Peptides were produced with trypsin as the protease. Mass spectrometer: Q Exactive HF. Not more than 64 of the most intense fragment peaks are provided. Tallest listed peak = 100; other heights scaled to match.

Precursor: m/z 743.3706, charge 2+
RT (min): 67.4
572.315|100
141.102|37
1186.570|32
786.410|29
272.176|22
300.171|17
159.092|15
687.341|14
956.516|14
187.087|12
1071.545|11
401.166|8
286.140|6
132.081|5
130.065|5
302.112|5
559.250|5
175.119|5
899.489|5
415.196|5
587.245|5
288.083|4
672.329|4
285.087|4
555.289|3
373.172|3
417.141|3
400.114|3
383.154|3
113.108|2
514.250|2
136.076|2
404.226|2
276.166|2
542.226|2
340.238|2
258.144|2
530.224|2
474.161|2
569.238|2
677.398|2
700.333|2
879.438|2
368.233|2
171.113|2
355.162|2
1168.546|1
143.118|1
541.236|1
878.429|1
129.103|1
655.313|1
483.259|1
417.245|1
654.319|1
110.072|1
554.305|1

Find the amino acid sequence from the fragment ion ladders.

Precursor m/z 743.3706, charge 2+, neutral mass 1484.727 Da.

y ions in order from the C-terminus, measured from water plus a proton (19.018):
y1 175.119: +156.101 = R
y2 276.166: +101.047 = T
y3 404.226: +128.060 = Q
y5 572.315: +168.089 = tentatively A + P, order unknown
y6 687.341: +115.026 = D
y7 786.410: +99.069 = V
y8 899.489: +113.079 = L/I
y9 956.516: +57.027 = G
y10 1071.545: +115.029 = D
y11 1186.570: +115.025 = D
Subtract the last y ion from the whole peptide (MH+): 299.16 = tentatively L/I + W, order unknown

b series, read from the N-terminus, starting from a proton (1.007):
b2 300.171: +299.164 = tentatively L/I + W, order unknown
b3 415.196: +115.025 = D
b4 530.224: +115.028 = D
b5 587.245: +57.021 = G
b6 700.333: +113.088 = L/I

Partial sequence: {299.164}DDGLVD{168.089}QTR. Leu and Ile weigh the same, so both are written L.

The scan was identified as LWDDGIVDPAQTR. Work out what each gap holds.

LW accounts for the 299.164 gap (calc. 299.163).
PA accounts for the 168.089 gap (calc. 168.090).
Total: 1484.726 Da calculated, 1484.727 Da from the precursor.

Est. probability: 99%
Peak labels: y5 572.315, y11 1186.570, y7 786.410, a2 272.176, b2 300.171, immonium W 159.092, y6 687.341, y9 956.516, y10 1071.545, internal DDGI 401.166, internal DGI 286.140, internal WD 302.112, a5 559.250, y1 175.119, y8 899.489, b3 415.196, b5 587.245, internal DDG 288.083, y5-NH3 555.289, internal WDD 417.141, y3 404.226, y2 276.166, b4 530.224, internal WDDG 474.161, b5-H2O 569.238, b6 700.333, internal GI 171.113, internal GI-CO 143.118, y5-H2O 554.305